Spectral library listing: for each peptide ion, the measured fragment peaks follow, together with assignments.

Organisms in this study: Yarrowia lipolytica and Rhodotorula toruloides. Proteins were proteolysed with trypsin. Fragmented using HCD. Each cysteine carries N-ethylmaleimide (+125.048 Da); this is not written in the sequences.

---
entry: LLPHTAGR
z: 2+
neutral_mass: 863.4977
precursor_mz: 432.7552
peak_list:
  764.351: 2
  655.389: 2
  638.461: 1
  638.336: 52  # y6
  635.307: 4
  634.299: 1
  621.315: 1  # y6-NH3
  620.325: 2  # y6-H2O
  541.283: 11  # y5
  523.268: 1  # y5-H2O
  404.224: 25  # y4
  401.734: 1
  392.703: 1
  386.214: 3  # y4-H2O
  376.214: 4  # y7^2+
  319.671: 100  # y6^2+
  310.666: 32  # y6-H2O^2+
  310.625: 1
  303.177: 4  # y3
  276.137: 4
  271.145: 25  # y5^2+
  262.139: 9  # y5-H2O^2+
  235.118: 18  # internal-PH
  229.117: 2
  227.174: 6  # b2
  209.102: 1
  207.123: 2  # internal-PH-CO
  201.122: 4
  200.138: 2
  199.179: 22  # a2
  199.070: 1
  178.313: 2
  175.118: 4  # y1
  166.060: 5
  162.102: 1
  158.092: 1  # y1-NH3
  147.112: 2
  129.102: 2
  120.081: 1
  110.070: 5  # immonium H
Estimated probability: 0.99

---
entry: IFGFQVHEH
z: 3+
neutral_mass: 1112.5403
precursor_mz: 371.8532
peak_list:
  853.393: 16  # y7
  796.372: 6  # y6
  716.342: 2
  698.323: 6
  649.303: 11  # y5
  641.303: 2
  632.278: 16  # y5-NH3
  631.293: 7  # y5-H2O
  614.268: 2
  569.283: 3
  521.246: 18  # y4
  500.734: 5  # y8^2+
  494.234: 4  # internal-QVHE
  477.208: 7
  427.200: 12  # y7^2+
  422.177: 23  # y3
  398.689: 8  # y6^2+
  386.156: 3
  381.171: 5
  366.176: 9  # precursor-NH3^3+
  365.193: 3  # internal-QVH
  352.163: 2  # internal-FGF
  348.166: 4
  333.154: 6  # internal-GFQ
  316.642: 9  # y5-NH3^2+
  316.149: 6  # y5-H2O^2+
  285.118: 13  # y2
  276.133: 6  # internal-FQ
  267.107: 21  # y2-H2O
  249.097: 7
  237.133: 4  # internal-VH
  233.163: 17  # a2
  205.096: 13  # internal-FG
  177.101: 36  # internal-FG-CO
  165.101: 3
  156.076: 15  # y1
  120.095: 2
  120.090: 2
  120.080: 100  # immonium F
  110.070: 11  # immonium H
Estimated probability: 0.99